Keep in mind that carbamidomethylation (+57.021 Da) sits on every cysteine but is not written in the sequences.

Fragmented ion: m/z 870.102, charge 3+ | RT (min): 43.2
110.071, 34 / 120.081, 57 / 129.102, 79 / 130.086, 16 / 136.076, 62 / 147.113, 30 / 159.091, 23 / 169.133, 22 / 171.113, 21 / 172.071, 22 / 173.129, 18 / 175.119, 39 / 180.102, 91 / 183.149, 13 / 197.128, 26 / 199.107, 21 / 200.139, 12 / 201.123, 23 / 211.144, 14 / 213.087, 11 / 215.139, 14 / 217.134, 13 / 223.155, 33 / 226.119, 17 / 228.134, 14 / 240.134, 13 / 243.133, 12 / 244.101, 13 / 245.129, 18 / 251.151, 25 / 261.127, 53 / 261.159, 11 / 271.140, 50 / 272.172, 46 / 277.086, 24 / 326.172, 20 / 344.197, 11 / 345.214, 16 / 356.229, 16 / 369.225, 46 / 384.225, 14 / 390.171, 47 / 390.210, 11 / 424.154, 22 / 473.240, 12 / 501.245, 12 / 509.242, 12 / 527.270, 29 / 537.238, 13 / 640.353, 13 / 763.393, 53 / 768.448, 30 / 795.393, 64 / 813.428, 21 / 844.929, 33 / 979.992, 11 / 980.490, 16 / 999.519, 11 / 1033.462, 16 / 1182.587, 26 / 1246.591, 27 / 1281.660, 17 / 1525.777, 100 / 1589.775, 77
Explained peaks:
- H immonium, 110.071
- F immonium, 120.081
- y1, 175.119
- b2-CH4SO, 197.128
- b2, 261.127
- int GNV, 271.140
- b3-CH4SO, 326.172
- int VPF, 344.197
- int LGNV, 384.225
- b3, 390.171
- y3, 390.210
- int M(+15.99)EF, 424.154
- b4-CH4SO, 473.240
- a4, 509.242
- y4, 527.270
- b4, 537.238
- y5, 640.353
- y13-CH4SO^2, 763.393
- y6, 768.448
- y13^2, 795.393
- y14^2, 844.929
- y17^2, 979.992
- y17^2 iso1, 980.490
- y10-CH4SO, 1182.587
- y10, 1246.591
- y11-CH4SO, 1281.660
- y13-CH4SO, 1525.777
- y13, 1589.775
Best hit: LM(+15.99)EFLGNVVPFVSEM(+15.99)DKIHNTR
Probability correct: 0.99
Chemical formula: C115H182N30O35S2
Calculated monoisotopic mass: 2607.2825 Da
Share of listed intensity explained: 51%
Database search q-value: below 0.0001
Neutral mass: 2607.284 Da

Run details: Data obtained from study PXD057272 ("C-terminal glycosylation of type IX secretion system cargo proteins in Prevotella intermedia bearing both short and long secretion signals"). The sample was sourced from Prevotella intermedia ATCC 25611 = DSM 20706. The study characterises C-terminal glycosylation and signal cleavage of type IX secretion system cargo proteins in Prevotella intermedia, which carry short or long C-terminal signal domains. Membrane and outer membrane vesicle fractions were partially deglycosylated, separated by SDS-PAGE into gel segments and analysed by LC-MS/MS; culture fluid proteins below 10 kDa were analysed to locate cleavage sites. The sample: strain: ATCC 25611; medium: brain-heart infusion and tryptic soy broth with hemin, vitamin K and cysteine; time: 24 h growth. Peptides were generated by digestion with trypsin. These spectra were measured on Orbitrap Fusion Lumos.